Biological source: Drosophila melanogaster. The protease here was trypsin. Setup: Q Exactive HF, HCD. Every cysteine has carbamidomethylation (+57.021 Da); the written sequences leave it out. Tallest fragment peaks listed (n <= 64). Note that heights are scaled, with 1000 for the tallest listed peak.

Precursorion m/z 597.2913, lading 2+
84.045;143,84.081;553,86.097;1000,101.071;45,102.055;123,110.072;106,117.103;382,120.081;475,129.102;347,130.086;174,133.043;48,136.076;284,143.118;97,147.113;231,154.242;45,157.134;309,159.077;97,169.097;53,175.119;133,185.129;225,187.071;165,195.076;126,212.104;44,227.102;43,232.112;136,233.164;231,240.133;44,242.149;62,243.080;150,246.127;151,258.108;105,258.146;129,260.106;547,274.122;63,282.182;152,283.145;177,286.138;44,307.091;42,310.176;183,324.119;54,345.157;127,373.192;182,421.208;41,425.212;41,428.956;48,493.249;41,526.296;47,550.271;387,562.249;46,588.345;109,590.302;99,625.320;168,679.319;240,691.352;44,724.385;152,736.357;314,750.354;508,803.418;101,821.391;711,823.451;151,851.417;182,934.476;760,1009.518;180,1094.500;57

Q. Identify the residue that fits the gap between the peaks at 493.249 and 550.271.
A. Observed difference: 57.022. Matching residue: glycine (G). Residue mass: 57.021.

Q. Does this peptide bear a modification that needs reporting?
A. Modifications to report: none.

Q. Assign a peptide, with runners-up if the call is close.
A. VCLAAEGFGNR, probability 99%

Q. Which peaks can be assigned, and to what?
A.
84.05,imm. E-H2O
86.10,imm. L/I
102.06,imm. E
120.08,imm. F
133.04,imm. C(cam)
157.13,int LA-CO
159.08,int EG-CO
175.12,y1
185.13,int LA
187.07,int EG
232.11,a2
246.13,int CL-CO
258.11,int AEG
260.11,b2
274.12,int CL
345.16,int CLA
373.19,b3
493.25,y4
550.27,y5
679.32,y6
750.35,y7
821.39,y8
934.48,y9
1094.50,y10

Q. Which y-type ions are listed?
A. y1, y4, y5, y6, y7, y8, y9 and y10.

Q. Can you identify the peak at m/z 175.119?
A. Peak m/z 175.119 -> y1: the last residue (R), charge 1+.

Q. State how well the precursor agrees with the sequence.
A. Calculated m/z: 597.2902; error: +1.8 ppm.